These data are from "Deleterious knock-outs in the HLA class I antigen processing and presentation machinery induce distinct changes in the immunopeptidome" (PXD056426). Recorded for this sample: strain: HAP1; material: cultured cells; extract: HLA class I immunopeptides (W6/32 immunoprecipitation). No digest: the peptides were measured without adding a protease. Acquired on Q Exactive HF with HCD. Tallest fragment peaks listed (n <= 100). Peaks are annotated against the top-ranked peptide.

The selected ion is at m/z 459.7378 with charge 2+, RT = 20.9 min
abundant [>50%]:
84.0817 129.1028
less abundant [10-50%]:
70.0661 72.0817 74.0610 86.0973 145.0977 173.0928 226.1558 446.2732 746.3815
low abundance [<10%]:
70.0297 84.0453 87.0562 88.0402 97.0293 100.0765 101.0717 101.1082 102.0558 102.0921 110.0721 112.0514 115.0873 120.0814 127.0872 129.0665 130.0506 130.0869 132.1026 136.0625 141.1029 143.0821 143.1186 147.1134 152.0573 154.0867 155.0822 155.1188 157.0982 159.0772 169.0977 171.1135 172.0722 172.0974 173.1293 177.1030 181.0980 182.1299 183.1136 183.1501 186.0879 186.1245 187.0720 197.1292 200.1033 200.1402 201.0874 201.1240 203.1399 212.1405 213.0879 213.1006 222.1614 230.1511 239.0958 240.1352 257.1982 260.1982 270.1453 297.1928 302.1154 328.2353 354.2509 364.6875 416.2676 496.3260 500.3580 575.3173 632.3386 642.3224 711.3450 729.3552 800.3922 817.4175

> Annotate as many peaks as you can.
y1 +I (132.1026); y2 +A (203.1399); y4 +SR (446.2732); y5 +E (575.3173); y6 +G (632.3386); y7 +N (746.3815); y8 +A (817.4175); b2 +TA (173.0928); y7-NH3 (729.3552); y7-H2O^2 (364.6875); y8-NH3 (800.3922); b2-H2O (155.0822); a1 (74.0610); a2 (145.0977); imm. E-H2O (84.0453); imm. L/I (86.0973); imm. N (87.0562); imm. E (102.0558)

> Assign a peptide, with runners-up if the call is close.
TANGESRAI
P(correct): 99%

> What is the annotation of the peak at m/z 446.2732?
m/z 446.2732 is due to y4, that is, the last 4 residues (SRAI), charge 1+.

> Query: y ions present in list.
y1, y2, y4, y5, y6, y7 and y8.

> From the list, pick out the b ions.
b2.

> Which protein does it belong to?
Serine/threonine-protein kinase RIO1 (RIOK1, Q9BRS2), residues 199 to 207.